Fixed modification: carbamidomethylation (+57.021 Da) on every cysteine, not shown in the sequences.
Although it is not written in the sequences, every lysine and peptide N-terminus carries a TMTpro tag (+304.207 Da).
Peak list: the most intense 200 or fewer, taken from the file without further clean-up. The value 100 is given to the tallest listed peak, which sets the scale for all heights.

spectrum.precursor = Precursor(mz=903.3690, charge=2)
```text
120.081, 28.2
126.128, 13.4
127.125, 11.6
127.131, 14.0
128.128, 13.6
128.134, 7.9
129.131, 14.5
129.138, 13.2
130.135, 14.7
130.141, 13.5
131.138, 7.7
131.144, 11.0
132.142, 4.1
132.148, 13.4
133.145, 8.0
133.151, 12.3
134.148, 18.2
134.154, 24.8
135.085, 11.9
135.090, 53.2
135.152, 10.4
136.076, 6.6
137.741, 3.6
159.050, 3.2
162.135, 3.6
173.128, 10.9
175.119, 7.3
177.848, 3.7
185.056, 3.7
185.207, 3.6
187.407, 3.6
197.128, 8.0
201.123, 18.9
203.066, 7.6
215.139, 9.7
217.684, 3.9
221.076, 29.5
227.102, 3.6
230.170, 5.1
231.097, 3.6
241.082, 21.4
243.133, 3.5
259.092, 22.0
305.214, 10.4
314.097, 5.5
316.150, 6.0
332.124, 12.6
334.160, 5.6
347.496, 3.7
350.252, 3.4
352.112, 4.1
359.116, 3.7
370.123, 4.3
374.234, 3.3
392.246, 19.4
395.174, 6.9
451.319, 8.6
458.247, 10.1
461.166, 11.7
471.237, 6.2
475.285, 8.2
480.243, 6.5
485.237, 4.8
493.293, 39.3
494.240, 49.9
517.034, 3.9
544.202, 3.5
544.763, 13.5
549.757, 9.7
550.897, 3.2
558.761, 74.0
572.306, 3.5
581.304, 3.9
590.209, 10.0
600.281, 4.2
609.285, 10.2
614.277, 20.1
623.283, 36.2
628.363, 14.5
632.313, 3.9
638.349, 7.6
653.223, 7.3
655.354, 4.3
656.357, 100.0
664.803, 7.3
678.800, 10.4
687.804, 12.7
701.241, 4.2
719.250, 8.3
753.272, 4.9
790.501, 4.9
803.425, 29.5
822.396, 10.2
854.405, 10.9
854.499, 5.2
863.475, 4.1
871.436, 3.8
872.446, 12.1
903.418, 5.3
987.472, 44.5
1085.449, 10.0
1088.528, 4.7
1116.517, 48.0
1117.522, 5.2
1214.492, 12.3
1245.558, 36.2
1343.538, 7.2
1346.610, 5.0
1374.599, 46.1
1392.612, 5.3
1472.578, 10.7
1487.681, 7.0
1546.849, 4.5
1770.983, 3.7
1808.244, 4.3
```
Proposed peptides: {"STYFS(ph)DEEELSD": "almost certain"}
Chemical formula: C68[13C]7H110N13[15N]2O34P
Mass error: -1.0 ppm
Bond coverage: 9 of 11
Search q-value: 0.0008
Order not fixed by the main ion series: S5-D6, S11-D12
Marked peaks:
| m/z | ion |
|---|---|
| 120.08 | imm. F |
| 126.13 | reporter |
| 127.13 | reporter |
| 127.13 | reporter |
| 128.13 | reporter |
| 128.13 | reporter |
| 129.13 | reporter |
| 129.14 | reporter |
| 130.14 | reporter |
| 130.14 | reporter |
| 131.14 | reporter |
| 131.14 | reporter |
| 132.14 | reporter |
| 132.15 | reporter |
| 133.15 | reporter |
| 133.15 | reporter |
| 134.15 | reporter |
| 134.15 | reporter |
| 135.15 | reporter |
| 136.08 | imm. Y |
| 173.13 | int(LS-CO) |
| 201.12 | int(LS) |
| 203.07 | y(2)-H2O |
| 215.14 | int(EL-CO) |
| 221.08 | y(2) |
| 231.10 | int(EE-CO) |
| 241.08 | int(EE-H2O) |
| 243.13 | int(EL) |
| 259.09 | int(EE) |
| 305.21 | whole tag |
| 316.15 | y(3)-H2O |
| 334.16 | y(3) |
| 392.25 | b(1) |
| 475.29 | b(2)-H2O |
| 493.29 | b(2) |
| 628.36 | a(3) |
| 638.35 | b(3)-H2O |
| 656.36 | b(3) |
| 803.43 | b(4) |
| 872.45 | b(5)-H3PO4 |
| 987.47 | b(6)-H3PO4 |
| 1085.45 | b(6) |
| 1116.52 | b(7)-H3PO4 |
| 1117.52 | b(7)-H3PO4 isotope |
| 1214.49 | b(7) |
| 1245.56 | b(8)-H3PO4 |
| 1343.54 | b(8) |
| 1374.60 | b(9)-H3PO4 |
| 1472.58 | b(9) |
| 1487.68 | b(10)-H3PO4 |

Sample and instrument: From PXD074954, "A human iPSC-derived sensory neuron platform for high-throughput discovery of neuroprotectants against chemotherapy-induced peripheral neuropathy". Sample source (organism): Homo sapiens. Sample conditions: run type: fraction series; extract: Fe-NTA phosphopeptide enrichment; fraction: 17. Proteolysis: trypsin. Spectra were recorded on Orbitrap Ascend using HCD fragmentation.